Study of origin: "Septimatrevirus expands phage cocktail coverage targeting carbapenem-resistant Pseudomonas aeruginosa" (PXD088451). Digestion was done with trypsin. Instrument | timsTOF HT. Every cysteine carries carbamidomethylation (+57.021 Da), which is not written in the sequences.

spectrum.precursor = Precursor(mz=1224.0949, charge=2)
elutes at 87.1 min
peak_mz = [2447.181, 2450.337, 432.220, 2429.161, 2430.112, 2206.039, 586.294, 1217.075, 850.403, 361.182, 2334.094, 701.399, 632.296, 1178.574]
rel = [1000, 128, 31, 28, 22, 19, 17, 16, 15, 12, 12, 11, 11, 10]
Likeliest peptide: LQSEQNQLQAELSQFAAEAADR (prob. 0.90)
Modifications: none
Elemental formula: C102H163N31O39
Cleavages seen: 7 of 21
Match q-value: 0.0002
Observed mass: 2446.175 Da
Order not fixed by the main ion series: S3-E11, L12-Q14, F15-A16, A17-E18, A20-R22
Assigned peaks:
* 361.182 = y(3)
* 432.220 = y(4)
* 632.296 = y(6)
* 850.403 = y(8)
* 1178.574 = y(11)
* 2206.039 = y(20)
* 2334.094 = y(21)
* 2447.181 = p